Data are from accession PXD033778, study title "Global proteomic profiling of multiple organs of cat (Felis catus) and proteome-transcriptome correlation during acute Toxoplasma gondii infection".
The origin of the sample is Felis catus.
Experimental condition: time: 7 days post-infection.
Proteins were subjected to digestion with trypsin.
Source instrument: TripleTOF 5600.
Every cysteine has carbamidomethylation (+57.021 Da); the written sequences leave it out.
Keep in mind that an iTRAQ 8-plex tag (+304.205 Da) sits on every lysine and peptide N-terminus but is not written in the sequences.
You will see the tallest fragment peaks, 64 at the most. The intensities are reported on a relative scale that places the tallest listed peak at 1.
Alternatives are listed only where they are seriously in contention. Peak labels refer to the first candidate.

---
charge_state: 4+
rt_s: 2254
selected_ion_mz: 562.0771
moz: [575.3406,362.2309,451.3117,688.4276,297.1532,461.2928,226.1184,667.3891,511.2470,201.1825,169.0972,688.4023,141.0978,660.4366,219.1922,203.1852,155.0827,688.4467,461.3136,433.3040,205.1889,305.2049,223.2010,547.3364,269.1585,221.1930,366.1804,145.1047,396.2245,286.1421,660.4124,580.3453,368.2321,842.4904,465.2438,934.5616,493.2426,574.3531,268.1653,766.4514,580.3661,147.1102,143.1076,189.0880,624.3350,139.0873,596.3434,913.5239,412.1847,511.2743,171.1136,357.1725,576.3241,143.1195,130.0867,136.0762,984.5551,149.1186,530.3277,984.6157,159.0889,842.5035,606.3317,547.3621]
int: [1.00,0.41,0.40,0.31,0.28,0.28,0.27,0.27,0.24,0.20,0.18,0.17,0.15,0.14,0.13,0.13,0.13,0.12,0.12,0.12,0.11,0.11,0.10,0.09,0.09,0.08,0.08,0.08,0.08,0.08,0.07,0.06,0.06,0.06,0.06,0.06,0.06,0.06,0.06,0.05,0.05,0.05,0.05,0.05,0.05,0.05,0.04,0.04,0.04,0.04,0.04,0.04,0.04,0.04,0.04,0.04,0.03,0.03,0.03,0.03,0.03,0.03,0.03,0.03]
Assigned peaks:
226.1184,int. PGA
268.1653,int. LPG
297.1532,int. PGAA
357.1725,int. AAVD
362.2309,b1
396.2245,int. PGAAV
433.3040,a2
451.3117,y1
461.2928,b2
511.2470,int. PGAAVD
547.3364,a3
575.3406,b3
580.3661,y2
667.3891,y3
688.4276,b4
766.4514,y4
842.5035,b6
913.5239,b7
934.5616,y6
984.5551,b8
Possible sequences:
- GVNLPGAAVDLPAVSEK: near certain, 99%
Modified residues: only the fixed ones; Error: -6.5 ppm; Share of listed intensity explained: 55%; Cleavages seen: 12 of 16; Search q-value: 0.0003; Protein: Pyruvate kinase PKM (PKM, P11979); Location: 208-224; Measured neutral mass: 2244.279 Da